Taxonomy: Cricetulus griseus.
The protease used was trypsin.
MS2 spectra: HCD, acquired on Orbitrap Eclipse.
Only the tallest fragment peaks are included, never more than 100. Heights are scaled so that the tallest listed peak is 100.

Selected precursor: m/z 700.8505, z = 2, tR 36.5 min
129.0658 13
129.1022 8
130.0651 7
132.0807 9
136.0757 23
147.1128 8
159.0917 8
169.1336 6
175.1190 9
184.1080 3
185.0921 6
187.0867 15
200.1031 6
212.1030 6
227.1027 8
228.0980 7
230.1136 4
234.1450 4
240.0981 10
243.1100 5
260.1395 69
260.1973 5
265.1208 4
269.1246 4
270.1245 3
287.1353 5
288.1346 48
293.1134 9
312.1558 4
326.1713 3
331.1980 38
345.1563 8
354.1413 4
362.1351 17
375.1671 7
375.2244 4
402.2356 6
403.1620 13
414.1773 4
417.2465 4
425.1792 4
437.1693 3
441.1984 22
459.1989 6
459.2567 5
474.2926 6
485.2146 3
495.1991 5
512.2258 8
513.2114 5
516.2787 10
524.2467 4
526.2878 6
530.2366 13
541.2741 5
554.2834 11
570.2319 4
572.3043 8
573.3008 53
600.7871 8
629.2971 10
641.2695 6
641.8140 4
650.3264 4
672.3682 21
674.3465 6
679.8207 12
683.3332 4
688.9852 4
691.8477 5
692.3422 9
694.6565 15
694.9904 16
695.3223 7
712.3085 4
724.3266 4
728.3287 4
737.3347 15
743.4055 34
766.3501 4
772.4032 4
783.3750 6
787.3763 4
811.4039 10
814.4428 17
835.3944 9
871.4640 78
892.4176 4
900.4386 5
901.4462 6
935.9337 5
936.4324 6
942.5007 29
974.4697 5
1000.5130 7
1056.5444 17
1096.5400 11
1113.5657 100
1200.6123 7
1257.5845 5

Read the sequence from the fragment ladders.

Precursor record: m/z 700.8505 | charge 2+ | neutral mass 1399.686 Da.

Start at 19.018 (water plus a proton) and follow the y series from the C-terminus:
y1 147.1128: +128.0950 = K
y2 234.1450: +87.0322 = S
y3 331.1980: +97.0530 = P
y4 402.2356: +71.0376 = A
y5 459.2567: +57.0211 = G
y6 516.2787: +57.0220 = G
y7 573.3008: +57.0221 = G
y8 672.3682: +99.0674 = V
y9 743.4055: +71.0373 = A
y10 814.4428: +71.0373 = A
y11 871.4640: +57.0212 = G
y12 942.5007: +71.0367 = A
y13 1056.5444: +114.0437 = N
y14 1113.5657: +57.0213 = G
Interval from the last y ion to the full peptide (MH+): 287.13 = a gap that may be M + R, or T + W (this step gives no order)

b ions, from the N-terminus, starting at a proton (1.007):
b2 288.1346: +287.1273 = a gap that may be M + R, or T + W (this step gives no order)
b3 345.1563: +57.0217 = G
b4 459.1989: +114.0426 = N
b5 530.2366: +71.0377 = A

Combined: <287.1273>GNAGAAVGGGAPSK. These steps give only the mass of each gap.

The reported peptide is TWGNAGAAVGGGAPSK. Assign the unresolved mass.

287.1273 = TW (calculated 287.127)
Its calculated mass is 1399.684 Da, and the precursor gives 1399.686.

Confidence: firm
Ion assignments: 147.1128 [y1] | 234.1450 [y2] | 331.1980 [y3] | 402.2356 [y4] | 459.2567 [y5] | 516.2787 [y6] | 573.3008 [y7] | 672.3682 [y8] | 743.4055 [y9] | 814.4428 [y10] | 871.4640 [y11] | 942.5007 [y12] | 1056.5444 [y13] | 1113.5657 [y14] | 650.3264 [y15(2+)] | 288.1346 [b2] | 345.1563 [b3] | 459.1989 [b4] | 530.2366 [b5] | 129.1022 [y1-18] | 1096.5400 [y14-17] | 641.8140 [y15-17(2+)] | 270.1245 [b2-18] | 512.2258 [b5-18] | 513.2114 [b5-17] | 570.2319 [b6-17] | 641.2695 [b7-17] | 712.3085 [b8-17] | 260.1395 [a2] | 691.8477 [prec-18(2+)] | 692.3422 [prec-17(2+)] | 129.0658 [internal AG] | 185.0921 [internal PS] | 200.1031 [internal AGA] | 243.1100 [internal GNA] | 159.0917 [immonium W]
Further peaks fit a co-eluting peptide: QTSGGPVDTGPEYHQELER [z=3] - 175.1190 [y1] | 230.1136 [b2] | 417.2465 [y3] | 674.3465 [y5] | 811.4039 [y6] | 974.4697 [y7] | 1257.5845 [y10]